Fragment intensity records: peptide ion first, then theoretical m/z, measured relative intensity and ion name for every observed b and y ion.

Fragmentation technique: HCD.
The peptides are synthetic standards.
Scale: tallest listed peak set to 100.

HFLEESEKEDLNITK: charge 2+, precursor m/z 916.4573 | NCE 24
248.160 ... 38 [y2]
285.135 ... 100 [b2]
361.245 ... 14 [y3]
398.219 ... 24 [b3]
475.287 ... 29 [y4]
527.261 ... 31 [b4]
588.372 ... 35 [y5]
656.304 ... 25 [b5]
703.398 ... 17 [y6]
736.339 ... 26 [b12²⁺]
774.394 ... 35 [y13²⁺]
792.881 ... 42 [b13²⁺]
832.441 ... 13 [y7]
843.404 ... 58 [b14²⁺]
847.928 ... 90 [y14²⁺]
872.378 ... 25 [b7]
960.536 ... 20 [y8]
1000.473 ... 19 [b8]
1176.611 ... 27 [y10]
1244.543 ... 48 [b10]
1305.653 ... 36 [y11]
1357.627 ... 13 [b11]
1434.696 ... 45 [y12]
1471.670 ... 16 [b12]
1547.780 ... 81 [y13]
1584.754 ... 28 [b13]

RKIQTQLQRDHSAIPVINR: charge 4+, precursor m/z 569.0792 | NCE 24
175.119 ... 1 [y1]
289.162 ... 1 [y2]
299.687 ... 66 [y5²⁺]
314.200 ... 1 [b5²⁺]
356.229 ... 4 [y6²⁺]
378.230 ... 1 [b6²⁺]
402.246 ... 7 [y3]
423.246 ... 1 [b10³⁺]
434.772 ... 1 [b7²⁺]
468.932 ... 6 [b11³⁺]
469.260 ... 3 [y12³⁺]
497.943 ... 21 [b12³⁺]
501.314 ... 6 [y4]
503.793 ... 1 [y9²⁺]
506.955 ... 1 [y13³⁺]
521.622 ... 81 [b13³⁺]
549.641 ... 1 [y14³⁺]
559.317 ... 85 [b14³⁺]
583.324 ... 1 [y15³⁺]
591.667 ... 2 [b15³⁺]
598.367 ... 100 [y5]
624.690 ... 1 [b16³⁺]
634.365 ... 3 [b10²⁺]
702.895 ... 4 [b11²⁺]
703.387 ... 4 [y12²⁺]
706.403 ... 1 [y18³⁺]
711.451 ... 4 [y6]
746.411 ... 1 [b12²⁺]
759.929 ... 2 [y13²⁺]
781.929 ... 17 [b13²⁺]
823.958 ... 1 [y14²⁺]
838.471 ... 29 [b14²⁺]
869.520 ... 1 [y8]
874.482 ... 1 [y15²⁺]

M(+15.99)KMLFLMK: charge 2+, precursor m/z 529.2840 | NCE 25
147.113 ... 57 [y1]
276.138 ... 38 [b2]
278.153 ... 41 [y2]
390.711 ... 3 [b6²⁺]
391.237 ... 16 [y3]
407.178 ... 20 [b3]
455.766 ... 7 [y7²⁺]
456.231 ... 2 [b7²⁺]
538.306 ... 23 [y4]
651.390 ... 38 [y5]
667.331 ... 15 [b5]
780.415 ... 36 [b6]
782.430 ... 100 [y6]
910.525 ... 11 [y7]
911.455 ... 28 [b7]

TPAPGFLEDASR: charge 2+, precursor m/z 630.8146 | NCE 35
175.119 ... 21 [y1]
199.108 ... 74 [b2]
262.151 ... 3 [y2]
270.145 ... 47 [b3]
333.188 ... 30 [y3]
367.198 ... 5 [b4]
419.209 ... 2 [y7²⁺]
448.215 ... 13 [y4]
496.246 ... 100 [y9²⁺]
531.764 ... 12 [y10²⁺]
571.287 ... 2 [b6]
577.258 ... 21 [y5]
580.291 ... 5 [y11²⁺]
690.342 ... 26 [y6]
837.410 ... 16 [y7]
894.432 ... 39 [y8]
991.484 ... 100 [y9]
1062.521 ... 29 [y10]
1159.574 ... 2 [y11]

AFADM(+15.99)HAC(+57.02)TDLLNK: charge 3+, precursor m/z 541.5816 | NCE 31
147.113 ... 7 [y1]
219.113 ... 20 [b2]
261.156 ... 20 [y2]
290.150 ... 1 [b3]
374.240 ... 7 [y3]
487.324 ... 9 [y4]
536.266 ... 11 [y9²⁺]
609.784 ... 15 [y10²⁺]
667.297 ... 24 [y11²⁺]
702.816 ... 100 [y12²⁺]
776.350 ... 14 [y13²⁺]
863.429 ... 10 [y7]
934.466 ... 17 [y8]
1071.525 ... 5 [y9]

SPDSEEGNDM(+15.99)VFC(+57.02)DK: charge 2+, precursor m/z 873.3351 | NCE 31
147.113 ... 20 [y1]
185.092 ... 40 [b2]
262.140 ... 35 [y2]
300.119 ... 69 [b3]
387.151 ... 36 [b4]
422.170 ... 82 [y3]
516.194 ... 26 [b5]
569.239 ... 100 [y4]
645.236 ... 31 [b6]
668.307 ... 28 [y5]
815.343 ... 22 [y6]
829.819 ... 16 [y14²⁺]
930.370 ... 11 [y7]
1101.434 ... 79 [y9]
1230.477 ... 51 [y10]
1359.519 ... 14 [y11]
1446.551 ... 29 [y12]
1561.578 ... 13 [y13]